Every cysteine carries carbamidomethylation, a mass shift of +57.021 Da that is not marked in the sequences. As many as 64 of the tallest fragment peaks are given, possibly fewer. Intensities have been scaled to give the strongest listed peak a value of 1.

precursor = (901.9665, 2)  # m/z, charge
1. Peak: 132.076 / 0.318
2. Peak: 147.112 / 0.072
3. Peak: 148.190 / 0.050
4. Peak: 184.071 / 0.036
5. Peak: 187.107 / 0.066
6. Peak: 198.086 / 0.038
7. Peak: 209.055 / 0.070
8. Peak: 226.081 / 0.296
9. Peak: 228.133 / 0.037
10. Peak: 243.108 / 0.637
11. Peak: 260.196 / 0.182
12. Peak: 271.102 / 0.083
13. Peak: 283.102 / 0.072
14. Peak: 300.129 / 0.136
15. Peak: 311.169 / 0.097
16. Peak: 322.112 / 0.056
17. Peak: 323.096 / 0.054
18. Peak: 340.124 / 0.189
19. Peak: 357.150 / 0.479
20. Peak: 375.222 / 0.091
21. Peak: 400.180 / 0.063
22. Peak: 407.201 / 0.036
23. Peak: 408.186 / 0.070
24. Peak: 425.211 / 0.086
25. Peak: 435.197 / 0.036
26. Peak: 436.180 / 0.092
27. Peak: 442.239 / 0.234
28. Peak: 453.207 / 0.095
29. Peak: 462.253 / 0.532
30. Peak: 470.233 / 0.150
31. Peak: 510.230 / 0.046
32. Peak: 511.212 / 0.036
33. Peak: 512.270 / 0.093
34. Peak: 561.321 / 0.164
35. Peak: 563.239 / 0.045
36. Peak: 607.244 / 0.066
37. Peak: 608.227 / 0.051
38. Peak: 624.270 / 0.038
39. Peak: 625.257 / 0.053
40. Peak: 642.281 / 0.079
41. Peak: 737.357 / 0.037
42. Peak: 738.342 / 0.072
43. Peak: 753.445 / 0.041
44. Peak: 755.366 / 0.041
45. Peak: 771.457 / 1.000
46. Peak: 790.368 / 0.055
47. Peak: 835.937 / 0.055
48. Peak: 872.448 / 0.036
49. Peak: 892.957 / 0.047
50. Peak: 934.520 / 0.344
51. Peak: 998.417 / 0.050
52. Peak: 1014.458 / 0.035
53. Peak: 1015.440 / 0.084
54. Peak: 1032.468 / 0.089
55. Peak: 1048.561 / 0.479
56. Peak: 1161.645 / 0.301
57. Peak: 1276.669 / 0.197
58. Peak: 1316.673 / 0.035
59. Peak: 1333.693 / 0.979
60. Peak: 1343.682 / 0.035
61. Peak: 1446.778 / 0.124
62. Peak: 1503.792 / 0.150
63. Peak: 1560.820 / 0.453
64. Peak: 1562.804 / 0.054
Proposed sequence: not identified

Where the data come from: Proteins were proteolysed with trypsin. Mass spectrometer Q Exactive, fragmentation HCD.